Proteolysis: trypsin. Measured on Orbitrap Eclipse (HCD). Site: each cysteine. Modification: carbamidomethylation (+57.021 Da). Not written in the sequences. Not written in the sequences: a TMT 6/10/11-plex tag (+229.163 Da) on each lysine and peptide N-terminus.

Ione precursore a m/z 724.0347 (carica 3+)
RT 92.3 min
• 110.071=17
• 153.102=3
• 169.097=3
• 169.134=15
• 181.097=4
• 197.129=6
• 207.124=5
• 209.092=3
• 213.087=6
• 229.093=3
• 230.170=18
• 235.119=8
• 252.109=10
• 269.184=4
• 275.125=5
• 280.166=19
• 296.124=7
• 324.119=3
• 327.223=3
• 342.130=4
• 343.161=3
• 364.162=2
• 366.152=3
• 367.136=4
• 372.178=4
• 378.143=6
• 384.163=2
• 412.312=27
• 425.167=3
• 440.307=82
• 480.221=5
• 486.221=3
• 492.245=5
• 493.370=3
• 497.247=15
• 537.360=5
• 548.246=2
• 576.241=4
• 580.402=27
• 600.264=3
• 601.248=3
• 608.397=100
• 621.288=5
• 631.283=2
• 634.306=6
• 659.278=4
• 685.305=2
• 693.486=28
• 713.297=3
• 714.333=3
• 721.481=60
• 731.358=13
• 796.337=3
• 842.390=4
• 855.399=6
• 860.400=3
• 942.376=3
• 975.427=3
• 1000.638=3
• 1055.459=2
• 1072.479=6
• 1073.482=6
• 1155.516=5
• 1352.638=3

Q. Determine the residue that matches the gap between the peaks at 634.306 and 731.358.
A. It works out to 97.052, which fits proline (P) (residue mass 97.053).

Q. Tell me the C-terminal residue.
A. Residue: leucine or isoleucine (L/I).

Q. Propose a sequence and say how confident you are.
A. PIPALPVT(ph)PDEPHHNNI
How sure: very strong, 99%
Close rivals: none

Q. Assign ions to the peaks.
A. immonium H 110.071; internal-PA 169.097; internal-PV-CO 169.134; internal-PV 197.129; internal-PH-CO 207.124; internal-PD 213.087; internal-NN 229.093; cleaved tag 230.170; internal-PH 235.119; internal-HN 252.109; internal-HH 275.125; internal-PDE-H2O 324.119; b(1) 327.223; internal-PDE 342.130; y(3)-NH3 343.161; internal-EPH 364.162; internal-HNN 366.152; internal-PHH 372.178; internal-PVT(ph) 378.143; a(2) 412.312; b(2) 440.307; y(4)-NH3 480.221; internal-PHHN 486.221; y(4) 497.247; b(3) 537.360; internal-PDEPH 576.241; a(4) 580.402; internal-PHHNN 600.264; b(4) 608.397; y(5) 634.306; a(5) 693.486; internal-PDEPHH 713.297; y(6)-NH3 714.333; b(5) 721.481; y(6) 731.358; y(7)-H2O 842.390; y(7) 860.400; y(8) 975.427; b(8)-H3PO4 1000.638; y(9)-NH3 1055.459; y(9) 1072.479; y(9) M+1 1073.482; y(10)-H3PO4 1155.516

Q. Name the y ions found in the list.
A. y4, y5, y6, y7, y8 and y9.

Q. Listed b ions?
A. b1, b2, b3, b4 and b5.

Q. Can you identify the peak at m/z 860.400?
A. That's y(7) at m/z 860.400, in other words the last 7 residues (EPHHNNI), charge 1+.

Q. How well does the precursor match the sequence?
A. With a calculated m/z of 724.0347, the error comes to 0.0 ppm.